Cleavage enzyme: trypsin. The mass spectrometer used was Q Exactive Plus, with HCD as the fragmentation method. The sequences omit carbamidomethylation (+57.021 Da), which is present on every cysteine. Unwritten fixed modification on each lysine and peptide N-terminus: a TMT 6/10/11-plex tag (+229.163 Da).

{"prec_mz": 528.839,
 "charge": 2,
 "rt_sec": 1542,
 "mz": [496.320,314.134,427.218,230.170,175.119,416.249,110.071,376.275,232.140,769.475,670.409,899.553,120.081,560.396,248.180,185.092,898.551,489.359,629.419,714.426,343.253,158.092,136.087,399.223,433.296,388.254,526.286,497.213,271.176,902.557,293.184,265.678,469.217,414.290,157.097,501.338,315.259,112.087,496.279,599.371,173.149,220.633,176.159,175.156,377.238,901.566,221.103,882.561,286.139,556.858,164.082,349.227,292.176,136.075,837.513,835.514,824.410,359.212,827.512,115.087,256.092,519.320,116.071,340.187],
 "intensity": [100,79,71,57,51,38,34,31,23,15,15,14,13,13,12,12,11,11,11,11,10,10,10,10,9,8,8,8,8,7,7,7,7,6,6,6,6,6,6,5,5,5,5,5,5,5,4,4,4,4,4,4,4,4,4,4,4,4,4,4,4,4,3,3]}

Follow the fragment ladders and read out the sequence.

Neutral mass 1055.663 Da (precursor m/z 528.839, 2+).

Take a proton (1.007) as the start and read the b series from the N-terminus:
b1 343.253: +342.246 = L/I with the terminal +229.16
b2 414.290: +71.037 = A
b4 599.371: +185.081 = tentatively A + N, or G + Q, order unknown
b5 670.409: +71.038 = A
b6 769.475: +99.066 = V
b7 882.561: +113.086 = L/I
Step from the final b ion to the whole peptide (MH+ - H2O): 156.10 = R

From these steps alone: LA<gap 185.081>AVLR. L = Leu or Ile.

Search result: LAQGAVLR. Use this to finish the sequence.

185.081 = QG (calculated 185.080)
Calculated mass 1055.665 Da; observed 1055.663 Da.

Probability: 0.99
Assigned peaks:
mz,ion
175.119,y1
714.426,y7
343.253,b1
414.290,b2
599.371,b4
670.409,b5
769.475,b6
882.561,b7
158.092,y1-NH3
271.176,y2-NH3
315.259,a1
112.087,imm R-NH3
230.170,intact tag